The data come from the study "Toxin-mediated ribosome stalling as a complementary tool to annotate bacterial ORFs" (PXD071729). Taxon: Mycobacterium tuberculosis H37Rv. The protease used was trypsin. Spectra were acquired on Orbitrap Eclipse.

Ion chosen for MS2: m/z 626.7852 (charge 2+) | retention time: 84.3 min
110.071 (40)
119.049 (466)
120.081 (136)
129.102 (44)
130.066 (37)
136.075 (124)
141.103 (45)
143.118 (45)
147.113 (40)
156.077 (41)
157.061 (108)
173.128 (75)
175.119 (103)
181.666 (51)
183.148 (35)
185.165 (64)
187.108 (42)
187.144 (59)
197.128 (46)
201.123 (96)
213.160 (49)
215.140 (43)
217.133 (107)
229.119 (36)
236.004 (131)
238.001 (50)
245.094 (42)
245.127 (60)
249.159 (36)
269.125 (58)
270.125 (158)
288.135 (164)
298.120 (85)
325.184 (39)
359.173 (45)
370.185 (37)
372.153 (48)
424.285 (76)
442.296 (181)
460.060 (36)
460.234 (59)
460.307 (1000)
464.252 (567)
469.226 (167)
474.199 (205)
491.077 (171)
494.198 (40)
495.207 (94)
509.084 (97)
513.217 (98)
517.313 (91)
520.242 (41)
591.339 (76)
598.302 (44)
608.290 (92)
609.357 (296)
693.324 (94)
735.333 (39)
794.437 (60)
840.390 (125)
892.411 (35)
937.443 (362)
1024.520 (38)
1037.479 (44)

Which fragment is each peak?
* 464.252 = y_4
* 937.443 = y_8
* 474.199 = internal PFND
* 469.226 = y_8^2+
* 288.135 = a_2
* 120.081 = F immonium
* 840.390 = y_7
* 136.075 = Y immonium
* 693.324 = y_6
* 298.120 = b_2-18
* 359.173 = internal PFN
* 129.102 = y_1-18
* 147.113 = y_1

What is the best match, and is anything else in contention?
EWPFNDPGYK [99%]

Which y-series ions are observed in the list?
y1, y4, y6, y7 and y8.

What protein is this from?
Possible beta-1,3-glucanase (Rv0315, O07242), residues 251 to 260.